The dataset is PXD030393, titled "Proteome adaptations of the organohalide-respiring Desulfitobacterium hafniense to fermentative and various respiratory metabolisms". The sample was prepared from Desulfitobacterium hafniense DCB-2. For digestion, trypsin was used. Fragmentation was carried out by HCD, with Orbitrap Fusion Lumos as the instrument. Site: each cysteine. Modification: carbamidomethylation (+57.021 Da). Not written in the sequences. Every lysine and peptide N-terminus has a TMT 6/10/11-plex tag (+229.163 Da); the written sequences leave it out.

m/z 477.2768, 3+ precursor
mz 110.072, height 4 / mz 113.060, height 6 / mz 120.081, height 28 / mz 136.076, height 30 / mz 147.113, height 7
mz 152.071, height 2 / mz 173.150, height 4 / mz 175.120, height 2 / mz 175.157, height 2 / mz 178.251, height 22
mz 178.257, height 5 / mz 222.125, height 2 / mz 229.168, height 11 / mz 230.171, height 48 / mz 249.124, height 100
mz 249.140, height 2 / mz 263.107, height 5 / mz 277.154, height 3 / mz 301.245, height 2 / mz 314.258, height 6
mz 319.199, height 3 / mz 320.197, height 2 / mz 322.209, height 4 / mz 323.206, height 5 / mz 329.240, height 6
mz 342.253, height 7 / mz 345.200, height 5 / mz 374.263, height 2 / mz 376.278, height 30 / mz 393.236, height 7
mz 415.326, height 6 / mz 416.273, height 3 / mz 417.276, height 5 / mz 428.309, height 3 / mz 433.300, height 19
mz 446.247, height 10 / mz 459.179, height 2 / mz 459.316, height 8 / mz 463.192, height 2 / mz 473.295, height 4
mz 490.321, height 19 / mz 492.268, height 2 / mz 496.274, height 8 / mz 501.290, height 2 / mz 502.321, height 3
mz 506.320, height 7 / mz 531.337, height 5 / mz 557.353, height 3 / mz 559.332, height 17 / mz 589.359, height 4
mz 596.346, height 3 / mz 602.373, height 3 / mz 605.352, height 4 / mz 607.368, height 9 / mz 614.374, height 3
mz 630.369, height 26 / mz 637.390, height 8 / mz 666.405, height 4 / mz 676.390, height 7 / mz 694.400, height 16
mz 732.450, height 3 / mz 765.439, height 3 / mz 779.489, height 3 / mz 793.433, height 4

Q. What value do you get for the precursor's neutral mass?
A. The m/z less the proton mass (1.00728), all multiplied by 3, is 1428.809 Da.

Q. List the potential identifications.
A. DTLAYFNK
Reliability: 99%

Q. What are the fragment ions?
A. cleaved tag at 230.171, y1 at 376.278, immonium Y at 136.076, immonium F at 120.081, b4 at 630.369, y2 at 490.321, b3 at 559.332, b2 at 446.247, y3 at 637.390, a3 at 531.337, b1 at 345.200, y2-NH3 at 473.295, b5 at 793.433, a4 at 602.373, a5 at 765.439, y3++ at 319.199

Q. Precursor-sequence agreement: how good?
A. Since the calculated m/z is 477.2746, the error works out to +4.7 ppm.

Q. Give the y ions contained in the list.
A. y1, y2 and y3.

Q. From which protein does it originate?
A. HEPN domain protein (Dhaf_4163, B8FTS9), residues 70 to 77.

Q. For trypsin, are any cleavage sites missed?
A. No missed cleavages.